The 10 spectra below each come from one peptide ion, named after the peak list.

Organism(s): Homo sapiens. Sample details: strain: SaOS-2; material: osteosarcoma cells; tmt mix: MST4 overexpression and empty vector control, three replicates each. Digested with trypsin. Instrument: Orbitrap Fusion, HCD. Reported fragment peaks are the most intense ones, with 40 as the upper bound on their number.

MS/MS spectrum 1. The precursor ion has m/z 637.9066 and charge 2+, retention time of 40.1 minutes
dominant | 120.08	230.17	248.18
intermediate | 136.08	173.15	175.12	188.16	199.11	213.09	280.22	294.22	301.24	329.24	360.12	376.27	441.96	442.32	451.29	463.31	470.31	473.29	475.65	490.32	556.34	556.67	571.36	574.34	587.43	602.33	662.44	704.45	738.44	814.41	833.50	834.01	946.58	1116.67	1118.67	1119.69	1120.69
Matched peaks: 376.27 -> y1, 463.31 -> y2, 704.45 -> y4, 833.50 -> y5, 946.58 -> y6, 329.24 -> b1, 442.32 -> b2, 571.36 -> b3, 574.34 -> y3-NH3, 301.24 -> a1, 230.17 -> tag ion
Best hit: (+229.16)-VIEIQSK(+229.16)
Estimated probability: 0.99
Not ruled out: n/a
Chemical formula: C52[13C]8H105N11[15N]2O16
Bond coverage: 5 of 6

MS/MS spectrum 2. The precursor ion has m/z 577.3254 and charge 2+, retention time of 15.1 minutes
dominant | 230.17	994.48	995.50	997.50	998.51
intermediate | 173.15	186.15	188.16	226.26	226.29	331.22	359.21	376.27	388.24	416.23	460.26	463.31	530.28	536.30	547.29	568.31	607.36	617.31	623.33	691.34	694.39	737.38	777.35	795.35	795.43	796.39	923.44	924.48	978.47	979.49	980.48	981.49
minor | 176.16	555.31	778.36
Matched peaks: 376.27 -> y1, 463.31 -> y2, 607.36 -> y4, 694.39 -> y5, 795.43 -> y6, 359.21 -> b1, 460.26 -> b2, 547.29 -> b3, 691.34 -> b5, 331.22 -> a1, 230.17 -> tag ion
Best hit: (+229.16)-ETSGSSK(+229.16)
Estimated probability: 0.99
Not ruled out: n/a
Chemical formula: C42[13C]8H86N10[15N]2O18
Bond coverage: 5 of 6

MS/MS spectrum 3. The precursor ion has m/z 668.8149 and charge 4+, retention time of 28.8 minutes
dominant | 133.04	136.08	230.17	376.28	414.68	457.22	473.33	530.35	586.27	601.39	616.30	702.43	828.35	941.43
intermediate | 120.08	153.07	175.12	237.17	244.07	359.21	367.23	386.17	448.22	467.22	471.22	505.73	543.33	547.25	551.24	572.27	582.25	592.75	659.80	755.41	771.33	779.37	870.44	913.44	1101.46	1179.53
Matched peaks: 175.12 -> y1, 616.30 -> y6, 779.37 -> y7, 586.27 -> b7(2+), 659.80 -> b8(2+), 120.08 -> imm F, 133.04 -> imm C(cam), 136.08 -> imm Y, 230.17 -> tag ion
Best hit: (+229.16)-TREEEC(+57.02)HFYAGGQVYPGEASR
Estimated probability: 0.90
Not ruled out: n/a
Chemical formula: C112[13C]4H171N32[15N]O38S
Bond coverage: 5 of 20

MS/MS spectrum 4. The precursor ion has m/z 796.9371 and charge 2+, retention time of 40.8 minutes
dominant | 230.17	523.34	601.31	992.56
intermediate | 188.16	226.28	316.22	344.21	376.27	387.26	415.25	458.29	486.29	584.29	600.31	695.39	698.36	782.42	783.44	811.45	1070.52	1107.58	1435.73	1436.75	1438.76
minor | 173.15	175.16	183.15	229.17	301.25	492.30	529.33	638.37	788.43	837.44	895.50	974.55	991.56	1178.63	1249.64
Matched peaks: 376.27 -> y1, 523.34 -> y2, 638.37 -> y3, 695.39 -> y4, 782.42 -> y5, 895.50 -> y6, 992.56 -> y7, 1107.58 -> y8, 1178.63 -> y9, 1249.64 -> y10, 344.21 -> b1, 415.25 -> b2, 486.29 -> b3, 601.31 -> b4, 698.36 -> b5, 811.45 -> b6, 1070.52 -> b9, 974.55 -> y7-H2O, 584.29 -> b4-NH3, 316.22 -> a1, 387.26 -> a2, 458.29 -> a3, 788.43 -> precursor-NH3(2+), 230.17 -> tag ion
Best hit: (+229.16)-NAADPISGDFK(+229.16)
Estimated probability: 0.99
Not ruled out: n/a
Chemical formula: C65[13C]8H115N15[15N]2O22
Bond coverage: 10 of 10

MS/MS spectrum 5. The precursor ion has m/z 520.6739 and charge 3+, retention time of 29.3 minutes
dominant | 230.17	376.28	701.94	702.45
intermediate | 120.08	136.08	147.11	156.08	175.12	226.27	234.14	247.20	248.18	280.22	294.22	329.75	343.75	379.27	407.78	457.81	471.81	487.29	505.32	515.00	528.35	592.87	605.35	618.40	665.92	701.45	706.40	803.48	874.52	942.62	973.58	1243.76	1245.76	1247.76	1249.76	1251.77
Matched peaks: 376.28 -> y1, 505.32 -> y2, 618.40 -> y3, 803.48 -> y5, 874.52 -> y6, 973.58 -> y7, 487.29 -> y7(2+), 294.22 -> b1(2+), 343.75 -> b2(2+), 379.27 -> b3(2+), 407.78 -> b4(2+), 942.62 -> b5, 471.81 -> b5(2+), 528.35 -> b6(2+), 592.87 -> b7(2+), 515.00 -> precursor-NH3(3+), 230.17 -> tag ion
Best hit: (+229.16)-K(+229.16)VAGQLEK(+229.16)
Estimated probability: 0.99
Not ruled out: n/a
Chemical formula: C62[13C]12H129N14[15N]3O18
Bond coverage: 7 of 7

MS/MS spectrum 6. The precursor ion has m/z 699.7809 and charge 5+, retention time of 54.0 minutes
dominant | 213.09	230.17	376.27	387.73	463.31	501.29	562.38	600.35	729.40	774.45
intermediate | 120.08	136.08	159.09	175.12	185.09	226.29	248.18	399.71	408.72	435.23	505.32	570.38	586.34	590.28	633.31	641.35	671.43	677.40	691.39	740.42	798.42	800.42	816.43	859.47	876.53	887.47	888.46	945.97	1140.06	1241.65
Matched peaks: 376.27 -> y1, 463.31 -> y2, 562.38 -> y3, 677.40 -> y4, 774.45 -> y5, 387.73 -> y5(2+), 501.29 -> b3, 600.35 -> b4, 729.40 -> b5, 816.43 -> b6, 887.47 -> b7, 888.46 -> b13(2+), 945.97 -> b14(2+), 798.42 -> b6-H2O, 1140.06 -> b18-H2O(2+), 859.47 -> a7, 185.09 -> internal PD-CO, 213.09 -> internal PD, 120.08 -> imm F, 230.17 -> tag ion
Best hit: (+229.16)-AEAVESAQAGDK(+229.16)C(+57.02)DFTGTLIVVPDVSK(+229.16)
Estimated probability: 0.90
Not ruled out: n/a
Chemical formula: C144[13C]12H255N34[15N]3O50S
Bond coverage: 12 of 26

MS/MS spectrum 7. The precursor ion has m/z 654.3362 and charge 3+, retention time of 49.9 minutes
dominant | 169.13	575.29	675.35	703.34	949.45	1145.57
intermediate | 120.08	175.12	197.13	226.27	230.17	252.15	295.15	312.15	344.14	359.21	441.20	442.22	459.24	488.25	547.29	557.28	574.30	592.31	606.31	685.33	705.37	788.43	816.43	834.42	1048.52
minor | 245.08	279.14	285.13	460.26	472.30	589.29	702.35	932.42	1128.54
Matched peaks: 175.12 -> y1, 459.24 -> y3, 606.31 -> y4, 834.42 -> y6, 949.45 -> y7, 1048.52 -> y8, 1145.57 -> y9, 359.21 -> b1, 488.25 -> b2, 575.29 -> b3, 703.34 -> b4, 816.43 -> b5, 295.15 -> y2-NH3, 442.22 -> y3-NH3, 589.29 -> y4-NH3, 932.42 -> y7-NH3, 1128.54 -> y9-NH3, 557.28 -> b3-H2O, 685.33 -> b4-H2O, 460.26 -> a2, 547.29 -> a3, 675.35 -> a4, 788.43 -> a5, 169.13 -> internal PV-CO, 197.13 -> internal PV, 245.08 -> internal DE, 285.13 -> internal FH, 344.14 -> internal VDE, 441.20 -> internal PVDE, 120.08 -> imm F, 230.17 -> tag ion
Best hit: (+229.16)-EESQIPVDEVFFHR
Estimated probability: 0.99
Not ruled out: n/a
Chemical formula: C86[13C]4H134N21[15N]O27
Bond coverage: 11 of 13

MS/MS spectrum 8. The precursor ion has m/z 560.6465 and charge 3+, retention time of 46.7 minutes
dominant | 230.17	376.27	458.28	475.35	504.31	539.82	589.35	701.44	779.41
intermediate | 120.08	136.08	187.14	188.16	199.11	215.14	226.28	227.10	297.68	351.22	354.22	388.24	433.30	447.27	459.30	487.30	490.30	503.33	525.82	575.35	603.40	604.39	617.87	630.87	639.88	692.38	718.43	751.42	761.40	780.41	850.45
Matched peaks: 376.27 -> y1, 475.35 -> y2, 604.39 -> y3, 701.44 -> y4, 351.22 -> y4(2+), 458.28 -> b2, 692.38 -> b4, 779.41 -> b5, 850.45 -> b6, 761.40 -> b5-H2O, 751.42 -> a5, 120.08 -> imm F, 230.17 -> tag ion
Best hit: (+229.16)-LDFSSAEPEVK(+229.16)
Estimated probability: 0.99
Not ruled out: n/a
Chemical formula: C70[13C]8H124N14[15N]2O24
Bond coverage: 8 of 10

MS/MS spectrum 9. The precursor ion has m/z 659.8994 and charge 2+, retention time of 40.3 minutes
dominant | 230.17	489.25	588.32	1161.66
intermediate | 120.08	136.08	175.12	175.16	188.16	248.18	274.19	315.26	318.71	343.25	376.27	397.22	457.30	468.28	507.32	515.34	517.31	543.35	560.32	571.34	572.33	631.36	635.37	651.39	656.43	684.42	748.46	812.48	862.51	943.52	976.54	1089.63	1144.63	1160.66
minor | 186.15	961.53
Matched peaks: 376.27 -> y1, 507.32 -> y2, 635.37 -> y3, 748.46 -> y4, 862.51 -> y5, 976.54 -> y6, 343.25 -> b1, 457.30 -> b2, 571.34 -> b3, 684.42 -> b4, 812.48 -> b5, 943.52 -> b6, 315.26 -> a1, 543.35 -> a3, 656.43 -> a4, 651.39 -> precursor-NH3(2+), 230.17 -> tag ion
Best hit: (+229.16)-LNNLQMK(+229.16)
Estimated probability: 0.99
Not ruled out: n/a
Chemical formula: C52[13C]8H105N13[15N]2O15S
Bond coverage: 6 of 6

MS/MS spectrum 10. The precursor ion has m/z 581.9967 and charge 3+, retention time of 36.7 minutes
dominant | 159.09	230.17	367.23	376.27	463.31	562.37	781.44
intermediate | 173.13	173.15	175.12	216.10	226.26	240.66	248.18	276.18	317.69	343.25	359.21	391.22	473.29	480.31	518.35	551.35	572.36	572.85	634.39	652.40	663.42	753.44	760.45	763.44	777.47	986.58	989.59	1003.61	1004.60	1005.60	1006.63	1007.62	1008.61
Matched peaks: 376.27 -> y1, 463.31 -> y2, 562.37 -> y3, 663.42 -> y4, 777.47 -> y5, 367.23 -> b1, 480.31 -> b2, 240.66 -> b2(2+), 551.35 -> b3, 276.18 -> b3(2+), 652.40 -> b4, 781.44 -> b5, 391.22 -> b5(2+), 634.39 -> b4-H2O, 317.69 -> b4-H2O(2+), 753.44 -> a5, 216.10 -> internal NT, 159.09 -> imm W, 230.17 -> tag ion
Best hit: (+229.16)-HLATEWNTVSK(+229.16)
Estimated probability: 0.99
Not ruled out: n/a
Chemical formula: C73[13C]8H128N18[15N]2O22
Bond coverage: 10 of 10